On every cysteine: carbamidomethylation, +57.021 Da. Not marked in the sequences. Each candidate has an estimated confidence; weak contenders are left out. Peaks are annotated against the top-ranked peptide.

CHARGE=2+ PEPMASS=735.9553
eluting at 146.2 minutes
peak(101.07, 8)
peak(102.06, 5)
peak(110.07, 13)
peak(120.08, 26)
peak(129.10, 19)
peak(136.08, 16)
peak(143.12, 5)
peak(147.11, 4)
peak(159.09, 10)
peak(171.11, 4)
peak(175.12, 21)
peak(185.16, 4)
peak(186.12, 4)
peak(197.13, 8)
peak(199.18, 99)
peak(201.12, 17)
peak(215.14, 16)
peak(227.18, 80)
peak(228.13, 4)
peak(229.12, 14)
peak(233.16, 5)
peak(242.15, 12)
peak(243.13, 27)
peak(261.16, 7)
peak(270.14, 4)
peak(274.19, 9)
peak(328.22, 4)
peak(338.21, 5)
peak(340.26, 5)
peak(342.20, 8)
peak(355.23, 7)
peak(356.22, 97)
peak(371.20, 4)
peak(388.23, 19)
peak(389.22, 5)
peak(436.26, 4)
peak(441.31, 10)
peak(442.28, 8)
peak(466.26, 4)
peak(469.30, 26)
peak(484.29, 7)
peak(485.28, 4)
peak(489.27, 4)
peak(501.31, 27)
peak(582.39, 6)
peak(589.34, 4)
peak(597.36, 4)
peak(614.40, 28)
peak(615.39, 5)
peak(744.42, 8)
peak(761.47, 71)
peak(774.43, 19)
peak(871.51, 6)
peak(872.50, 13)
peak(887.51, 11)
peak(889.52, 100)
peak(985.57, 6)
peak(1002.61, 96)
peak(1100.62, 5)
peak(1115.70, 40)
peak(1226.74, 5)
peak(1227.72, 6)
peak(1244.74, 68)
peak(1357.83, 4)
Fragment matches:
ion	m/z
y(7)	889.52
a(2)	199.18
b(3)	356.22
y(8)	1002.61
b(2)	227.18
y(6)	761.47
y(10)	1244.74
y(9)	1115.70
y(5)	614.40
internal IE	243.13
y(4)	501.31
b(4)	469.30
imm(F)	120.08
y(1)	175.12
y(3)	388.23
internal IE-CO	215.14
y(7)-NH3	872.50
internal LQ	242.15
a(4)	441.31
y(2)	274.19
imm(Q)	101.07
y(4)-NH3	484.29
internal FI	261.16
internal ILQ	355.23
y(10)-NH3	1227.72
b(5)	582.39
internal FI-CO	233.16
internal LQF	389.22
imm(E)	102.06
y(10)-H2O	1226.74
b(3)-H2O	338.21
y(3)-NH3	371.20
y(11)	1357.83
a(3)	328.22
internal LN	228.13
Interpretation: IIEILQFILNVR
Certainty: 50%
Other possibilities: ILEILQFILNVR (50%)
These differ only by I and L, which have the same mass.
Observed mass: 1469.896 Da
Probably mixed in: DILFLFDGSVNVLGQFPAVR [z=3] - b(2) 229.12, b(3) 342.20, y(4) 442.28, b(4) 489.27, y(5) 589.34, y(7) 774.43, y(8) 887.51, y(10) 1100.62

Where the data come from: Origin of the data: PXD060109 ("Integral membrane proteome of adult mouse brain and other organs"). Sample from Mus musculus. Conditions of this sample: genotype: wild type; material: bladder; extract: integral membrane fraction (carbonate-extracted); time: adult. Protein digestion was performed with trypsin.